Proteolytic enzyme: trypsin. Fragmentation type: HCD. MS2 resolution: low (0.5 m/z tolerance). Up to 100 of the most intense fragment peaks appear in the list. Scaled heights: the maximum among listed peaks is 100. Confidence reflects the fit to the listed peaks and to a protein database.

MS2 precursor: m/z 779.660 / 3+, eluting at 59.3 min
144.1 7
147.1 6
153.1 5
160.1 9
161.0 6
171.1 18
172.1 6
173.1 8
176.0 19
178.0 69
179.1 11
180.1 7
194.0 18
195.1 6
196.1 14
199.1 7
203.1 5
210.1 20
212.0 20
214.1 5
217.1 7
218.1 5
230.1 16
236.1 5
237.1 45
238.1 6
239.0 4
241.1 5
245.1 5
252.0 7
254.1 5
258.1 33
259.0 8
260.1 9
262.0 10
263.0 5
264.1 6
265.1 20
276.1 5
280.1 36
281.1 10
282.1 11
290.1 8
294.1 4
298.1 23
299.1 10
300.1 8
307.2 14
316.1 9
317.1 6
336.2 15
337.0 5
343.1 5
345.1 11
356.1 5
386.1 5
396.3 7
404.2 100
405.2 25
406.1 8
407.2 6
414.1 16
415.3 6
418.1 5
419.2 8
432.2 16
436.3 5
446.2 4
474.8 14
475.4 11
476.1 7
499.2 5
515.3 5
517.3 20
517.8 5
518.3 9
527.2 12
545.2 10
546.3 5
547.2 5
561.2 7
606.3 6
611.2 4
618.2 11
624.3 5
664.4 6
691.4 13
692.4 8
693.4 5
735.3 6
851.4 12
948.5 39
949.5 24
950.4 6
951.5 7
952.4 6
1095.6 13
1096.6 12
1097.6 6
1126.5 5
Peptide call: TYAAGC[Carbamidomethyl]EEC[Carbamidomethyl]TVFPC[Carbamidomethyl]SSIPC[Carbamidomethyl]K
Reliability: 0.99
Elemental formula: C97H149N25O34S4
Explained intensity: 33%
Measured neutral mass: 2335.958 Da
Interpreted peaks:
y1 147.1
a2 237.1
b2 265.1
y2-NH3 290.1
y2 307.2
b3 336.2
y3 404.2
y3 13C 405.2
b5-H2O 446.2
y8++ 474.8
y4 517.3
b6-H2O 606.3
b6 624.3
y6 691.4
y7 851.4
y8 948.5
y8 13C 949.5
y9 1095.6